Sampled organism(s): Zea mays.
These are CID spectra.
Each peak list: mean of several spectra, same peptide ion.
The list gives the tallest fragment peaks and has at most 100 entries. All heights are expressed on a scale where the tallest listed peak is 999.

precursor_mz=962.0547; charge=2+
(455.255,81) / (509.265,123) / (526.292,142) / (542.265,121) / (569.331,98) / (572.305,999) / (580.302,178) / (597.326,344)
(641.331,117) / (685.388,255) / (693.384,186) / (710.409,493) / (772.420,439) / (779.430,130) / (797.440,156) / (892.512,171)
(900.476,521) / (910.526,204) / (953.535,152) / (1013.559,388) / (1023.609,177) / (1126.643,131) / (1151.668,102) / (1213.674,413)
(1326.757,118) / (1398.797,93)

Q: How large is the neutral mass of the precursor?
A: Taking the proton mass 1.00728 off the m/z and then multiplying by 2 gives 1922.095 Da.

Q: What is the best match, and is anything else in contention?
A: VAGLNAAISLIQSLPSAAAR
Estimated confidence: 0.99

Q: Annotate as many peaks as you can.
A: {"572.305": "y6", "900.476": "y9", "710.409": "b8", "772.420": "y8", "1213.674": "y12", "1013.559": "y10", "597.326": "b7", "685.388": "y7", "910.526": "b10", "693.384": "b8-17", "580.302": "b7-17", "1023.609": "b11", "892.512": "b10-18", "797.440": "b9", "953.535": "precursor-17^2+", "526.292": "b6", "1126.643": "y11", "779.430": "b9-18", "509.265": "b6-17", "1326.757": "y13", "1151.668": "b12", "569.331": "a7", "455.255": "b5"}

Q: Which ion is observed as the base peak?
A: m/z 572.305 represents y6, namely the last 6 residues (PSAAAR), charge 1+.

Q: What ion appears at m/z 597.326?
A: The peak at m/z 597.326 is the ion b7, which here means the first 7 residues (VAGLNAA), charge 1+.

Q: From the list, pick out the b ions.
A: b5, b6, b7, b8, b9, b10, b11 and b12.